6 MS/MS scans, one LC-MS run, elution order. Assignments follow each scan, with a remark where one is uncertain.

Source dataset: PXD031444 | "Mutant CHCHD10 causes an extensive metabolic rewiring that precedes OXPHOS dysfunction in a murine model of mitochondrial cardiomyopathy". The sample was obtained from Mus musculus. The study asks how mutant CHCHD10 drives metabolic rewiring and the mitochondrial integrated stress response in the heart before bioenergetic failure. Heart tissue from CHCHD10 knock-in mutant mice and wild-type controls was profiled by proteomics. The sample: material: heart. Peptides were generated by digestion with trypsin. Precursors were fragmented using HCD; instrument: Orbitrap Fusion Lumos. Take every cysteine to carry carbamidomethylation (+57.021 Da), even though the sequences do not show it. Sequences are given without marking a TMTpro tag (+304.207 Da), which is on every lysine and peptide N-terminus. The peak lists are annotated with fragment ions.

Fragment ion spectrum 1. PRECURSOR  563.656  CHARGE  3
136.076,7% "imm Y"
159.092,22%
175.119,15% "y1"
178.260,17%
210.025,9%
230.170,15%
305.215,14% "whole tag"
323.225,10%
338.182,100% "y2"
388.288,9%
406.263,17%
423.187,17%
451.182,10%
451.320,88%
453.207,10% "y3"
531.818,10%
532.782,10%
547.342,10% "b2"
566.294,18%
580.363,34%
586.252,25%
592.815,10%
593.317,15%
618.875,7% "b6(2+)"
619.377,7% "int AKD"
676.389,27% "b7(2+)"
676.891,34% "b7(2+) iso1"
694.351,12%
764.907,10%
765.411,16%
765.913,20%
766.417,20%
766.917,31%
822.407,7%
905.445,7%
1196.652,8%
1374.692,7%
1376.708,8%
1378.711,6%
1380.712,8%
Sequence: LEAAKDDYR - fairly high
Intensity explained: 32%
Measured neutral mass: 1687.946 Da

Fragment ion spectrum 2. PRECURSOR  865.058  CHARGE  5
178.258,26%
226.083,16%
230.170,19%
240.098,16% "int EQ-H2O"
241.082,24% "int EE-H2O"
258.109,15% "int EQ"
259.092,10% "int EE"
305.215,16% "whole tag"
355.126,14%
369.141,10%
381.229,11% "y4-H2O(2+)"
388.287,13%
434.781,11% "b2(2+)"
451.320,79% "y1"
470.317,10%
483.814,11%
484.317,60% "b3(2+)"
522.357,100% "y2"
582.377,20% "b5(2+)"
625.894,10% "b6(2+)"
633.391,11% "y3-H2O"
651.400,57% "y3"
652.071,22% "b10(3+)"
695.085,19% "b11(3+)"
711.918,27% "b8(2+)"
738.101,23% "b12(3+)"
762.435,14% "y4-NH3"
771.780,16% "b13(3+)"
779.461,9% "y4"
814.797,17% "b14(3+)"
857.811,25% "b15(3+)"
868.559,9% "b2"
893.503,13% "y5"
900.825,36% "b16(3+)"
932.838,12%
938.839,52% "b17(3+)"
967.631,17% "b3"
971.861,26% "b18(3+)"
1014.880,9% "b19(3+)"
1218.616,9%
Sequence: MKVPVSGDVKEETEEENVEQEENQEAK - high
Intensity explained: 85%
Source protein: Nebulette (Nebl, Q0II04)
Organism: Mus musculus
Measured neutral mass: 4320.254 Da

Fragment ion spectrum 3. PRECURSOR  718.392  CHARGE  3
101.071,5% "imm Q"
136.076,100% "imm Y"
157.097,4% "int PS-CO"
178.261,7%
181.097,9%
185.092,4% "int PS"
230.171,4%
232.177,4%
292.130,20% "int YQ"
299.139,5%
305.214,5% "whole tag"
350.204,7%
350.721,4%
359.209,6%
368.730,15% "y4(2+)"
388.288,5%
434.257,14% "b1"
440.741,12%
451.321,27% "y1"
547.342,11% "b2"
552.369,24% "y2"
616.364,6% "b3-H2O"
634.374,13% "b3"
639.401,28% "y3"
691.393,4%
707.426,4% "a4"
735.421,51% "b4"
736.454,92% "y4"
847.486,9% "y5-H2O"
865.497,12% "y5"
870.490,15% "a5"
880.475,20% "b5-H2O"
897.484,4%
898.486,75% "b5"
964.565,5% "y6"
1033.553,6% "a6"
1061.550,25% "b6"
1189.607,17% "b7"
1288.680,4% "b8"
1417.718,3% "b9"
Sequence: ELSTYYQVEPSTK - high
Intensity explained: 90%
Source protein: Ryanodine receptor 2 (Ryr2, E9Q401)
Organism: Mus musculus
Measured neutral mass: 2152.154 Da

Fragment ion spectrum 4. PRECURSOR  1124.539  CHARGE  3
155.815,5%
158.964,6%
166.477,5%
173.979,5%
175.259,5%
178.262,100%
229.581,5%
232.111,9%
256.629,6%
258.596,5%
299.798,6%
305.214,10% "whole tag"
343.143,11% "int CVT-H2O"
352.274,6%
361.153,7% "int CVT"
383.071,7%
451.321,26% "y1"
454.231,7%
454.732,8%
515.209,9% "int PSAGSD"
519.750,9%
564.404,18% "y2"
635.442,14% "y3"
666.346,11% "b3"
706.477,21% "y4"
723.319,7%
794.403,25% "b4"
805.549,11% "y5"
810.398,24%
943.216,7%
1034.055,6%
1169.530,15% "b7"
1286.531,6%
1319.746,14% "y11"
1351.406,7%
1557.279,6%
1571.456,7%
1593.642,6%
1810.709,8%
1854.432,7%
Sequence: MTEQPM(ox)MCAYCVTEPSAGSDVAAIK - low; alternatively M(ox)TEQPMMCAYCVTEPSAGSDVAAIK - very low; alternatively MTEQPMM(ox)CAYCVTEPSAGSDVAAIK - very low
The doubt is over which residue is modified.
Source protein: Medium-chain specific acyl-CoA dehydrogenase, mitochondrial (Acadm, P45952)
Organism: Mus musculus
Measured neutral mass: 3370.595 Da

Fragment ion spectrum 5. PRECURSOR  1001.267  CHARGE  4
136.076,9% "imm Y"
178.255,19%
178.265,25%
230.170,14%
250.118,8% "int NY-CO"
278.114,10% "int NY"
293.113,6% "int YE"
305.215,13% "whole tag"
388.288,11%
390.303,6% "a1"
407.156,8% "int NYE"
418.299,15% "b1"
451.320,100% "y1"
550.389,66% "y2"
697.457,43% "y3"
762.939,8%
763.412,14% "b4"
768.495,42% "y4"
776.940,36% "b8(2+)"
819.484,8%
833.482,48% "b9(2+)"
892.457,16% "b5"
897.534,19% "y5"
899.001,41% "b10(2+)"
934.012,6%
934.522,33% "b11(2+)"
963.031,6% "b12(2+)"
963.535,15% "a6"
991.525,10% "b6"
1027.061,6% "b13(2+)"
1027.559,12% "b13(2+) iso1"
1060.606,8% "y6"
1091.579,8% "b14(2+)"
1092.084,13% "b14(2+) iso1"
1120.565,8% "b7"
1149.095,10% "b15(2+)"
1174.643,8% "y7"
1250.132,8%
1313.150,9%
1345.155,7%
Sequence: LTEDEVEKLMAGQEDSNGCINYEAFVK - high
Intensity explained: 85%
Source protein: Myosin light chain 3 (Myl3, P09542)
Organism: Mus musculus
Measured neutral mass: 4001.039 Da

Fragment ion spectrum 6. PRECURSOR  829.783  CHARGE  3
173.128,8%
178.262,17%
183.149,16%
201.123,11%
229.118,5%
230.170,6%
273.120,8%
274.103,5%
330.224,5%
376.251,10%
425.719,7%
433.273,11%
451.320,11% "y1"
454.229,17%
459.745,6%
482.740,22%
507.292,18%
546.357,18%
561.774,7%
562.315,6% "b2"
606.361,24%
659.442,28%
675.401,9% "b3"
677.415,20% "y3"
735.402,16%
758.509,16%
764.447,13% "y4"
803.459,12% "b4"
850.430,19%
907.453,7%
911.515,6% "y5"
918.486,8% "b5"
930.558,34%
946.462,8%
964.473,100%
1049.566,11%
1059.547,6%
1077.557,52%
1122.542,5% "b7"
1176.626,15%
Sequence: EQLQDM(ox)GLIDLFSPEK - fairly high
Intensity explained: 14%
Source protein: Antithrombin-III (Serpinc1, P32261)
Organism: Mus musculus
Measured neutral mass: 2486.327 Da